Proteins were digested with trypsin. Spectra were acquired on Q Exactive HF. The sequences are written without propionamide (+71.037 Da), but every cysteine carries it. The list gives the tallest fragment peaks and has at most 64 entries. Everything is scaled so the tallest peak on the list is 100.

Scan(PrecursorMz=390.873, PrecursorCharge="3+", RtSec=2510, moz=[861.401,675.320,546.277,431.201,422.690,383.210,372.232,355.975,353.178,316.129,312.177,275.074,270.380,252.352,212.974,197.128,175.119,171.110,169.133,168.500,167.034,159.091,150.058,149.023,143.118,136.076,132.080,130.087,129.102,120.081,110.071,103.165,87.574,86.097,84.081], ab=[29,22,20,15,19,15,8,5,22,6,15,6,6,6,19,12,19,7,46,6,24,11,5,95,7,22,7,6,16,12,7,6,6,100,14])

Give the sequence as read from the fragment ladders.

With a charge of 3+, the precursor at m/z 390.873 amounts to 1169.597 Da as a neutral molecule.

y series, reading in from the C-terminus, initial value water plus a proton (19.018):
y1 175.119: +156.101 = R
y2 312.177: +137.058 = H
y3 383.210: +71.033 = A
y4 546.277: +163.067 = Y
y5 675.320: +129.043 = E
y6 861.401: +186.081 = W
From: last y ion; to: whole peptide (MH+); difference: 309.20 = a stretch of undetermined residues

Combined: [gap 309.20]WEYAHR. These steps give only the mass of each gap.

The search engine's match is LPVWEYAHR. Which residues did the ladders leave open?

309.20 Da is LPV, whose residues add up to 309.205.
Peptide mass: 1169.598 Da (calculated).

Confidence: very high, 99%
Labelled peaks: imm. L/I 86.097 | imm. H 110.071 | imm. Y 136.076 | imm. W 159.091 | internal-PV-CO 169.133 | y(1) 175.119 | internal-PV 197.128 | y(2) 312.177 | internal-WE 316.129 | y(8)³⁺ 353.178 | y(3) 383.210 | y(6)-NH3²⁺ 422.690 | y(6)²⁺ 431.201 | y(4) 546.277 | y(5) 675.320 | y(6) 861.401